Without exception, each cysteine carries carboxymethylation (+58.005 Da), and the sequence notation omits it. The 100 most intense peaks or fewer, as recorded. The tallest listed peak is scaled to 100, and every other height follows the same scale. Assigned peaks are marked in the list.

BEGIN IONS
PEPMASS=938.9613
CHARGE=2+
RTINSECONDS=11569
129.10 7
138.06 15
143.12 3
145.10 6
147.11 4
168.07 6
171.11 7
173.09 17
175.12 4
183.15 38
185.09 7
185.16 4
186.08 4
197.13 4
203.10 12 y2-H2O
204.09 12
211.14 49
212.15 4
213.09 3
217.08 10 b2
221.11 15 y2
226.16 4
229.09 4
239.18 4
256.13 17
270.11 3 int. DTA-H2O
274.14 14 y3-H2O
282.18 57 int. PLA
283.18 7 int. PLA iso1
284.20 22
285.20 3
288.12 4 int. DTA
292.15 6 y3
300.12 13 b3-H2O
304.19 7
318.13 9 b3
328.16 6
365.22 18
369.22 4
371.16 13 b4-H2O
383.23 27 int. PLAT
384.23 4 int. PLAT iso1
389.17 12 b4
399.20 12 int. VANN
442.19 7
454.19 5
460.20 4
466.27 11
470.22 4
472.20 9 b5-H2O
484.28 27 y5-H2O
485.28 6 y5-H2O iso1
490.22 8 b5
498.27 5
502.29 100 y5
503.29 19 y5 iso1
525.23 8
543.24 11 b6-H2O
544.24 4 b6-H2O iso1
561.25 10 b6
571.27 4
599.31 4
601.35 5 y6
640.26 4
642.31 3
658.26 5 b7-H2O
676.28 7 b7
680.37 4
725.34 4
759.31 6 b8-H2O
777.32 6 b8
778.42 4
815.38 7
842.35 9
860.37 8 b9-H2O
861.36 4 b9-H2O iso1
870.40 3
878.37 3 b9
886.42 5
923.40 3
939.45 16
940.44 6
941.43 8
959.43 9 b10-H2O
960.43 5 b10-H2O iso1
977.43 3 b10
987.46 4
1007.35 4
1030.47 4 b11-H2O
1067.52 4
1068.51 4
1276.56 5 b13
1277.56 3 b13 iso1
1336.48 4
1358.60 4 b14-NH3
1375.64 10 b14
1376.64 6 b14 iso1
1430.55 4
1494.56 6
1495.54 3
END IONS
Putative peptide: TDTATADTTVANNVPLATT
Chance of being right: 99%
Error: +1.0 ppm
Share of listed intensity explained: 53%
Backbone bonds with an ion: 13 of 18
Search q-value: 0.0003
Source protein: Drebrin (DBN1, F7EHJ6)
Protein positions: 501-519
Protein's organism: Callithrix jacchus
Observed mass: 1875.908 Da

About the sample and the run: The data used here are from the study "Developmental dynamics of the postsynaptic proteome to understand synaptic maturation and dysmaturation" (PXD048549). Species in the dataset: Callithrix jacchus and Mus musculus. Sample details: health: normal; time: adult; extract: postsynaptic density fraction. Proteins were proteolysed with trypsin. Instrument = Q Exactive HF-X; fragmentation = HCD.